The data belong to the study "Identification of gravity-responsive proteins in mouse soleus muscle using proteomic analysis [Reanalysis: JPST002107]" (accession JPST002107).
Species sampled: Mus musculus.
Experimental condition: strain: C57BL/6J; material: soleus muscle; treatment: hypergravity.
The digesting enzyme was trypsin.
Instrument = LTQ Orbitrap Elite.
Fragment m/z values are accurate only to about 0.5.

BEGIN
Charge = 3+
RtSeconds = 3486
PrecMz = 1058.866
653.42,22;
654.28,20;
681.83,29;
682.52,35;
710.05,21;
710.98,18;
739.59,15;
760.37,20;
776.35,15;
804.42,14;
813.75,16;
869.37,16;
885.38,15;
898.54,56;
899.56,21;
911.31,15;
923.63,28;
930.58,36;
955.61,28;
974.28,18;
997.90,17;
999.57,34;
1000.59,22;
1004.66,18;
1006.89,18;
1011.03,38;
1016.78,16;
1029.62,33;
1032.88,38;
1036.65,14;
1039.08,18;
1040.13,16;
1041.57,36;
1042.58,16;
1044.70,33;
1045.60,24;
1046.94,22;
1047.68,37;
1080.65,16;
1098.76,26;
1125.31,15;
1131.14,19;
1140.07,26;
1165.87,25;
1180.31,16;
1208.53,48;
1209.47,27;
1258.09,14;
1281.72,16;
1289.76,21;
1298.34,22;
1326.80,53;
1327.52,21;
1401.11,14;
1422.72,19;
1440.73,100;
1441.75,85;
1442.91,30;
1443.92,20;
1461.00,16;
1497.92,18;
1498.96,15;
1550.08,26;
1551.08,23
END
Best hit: ALSDHHVYLEGTLLK[Carbamidomethyl]PNMVTPGHAC[Carbamidomethyl]TQK
P(correct): 0.25
Other contenders: ALSDHHVYLE[Carbamidomethyl]GTLLKPNMVTPGHAC[Carbamidomethyl]TQK 0.05; something else 0.70
The fragments leave the site open.
Precursor neutral mass: 3173.576 Da
Annotation, taking the likeliest candidate: 813.75: y14^2, 898.54: y8, 899.56: y8 M+1, 923.63: b8, 930.58: y24^3, 999.57: y9, 1000.59: y9 M+1, 1036.65: b9, 1039.08: b18^2, 1098.76: y10, 1165.87: b10, 1208.53: y21^2, 1258.09: y22^2, 1440.73: y13, 1441.75: y13 M+1, 1550.08: b14, 1551.08: b14 M+1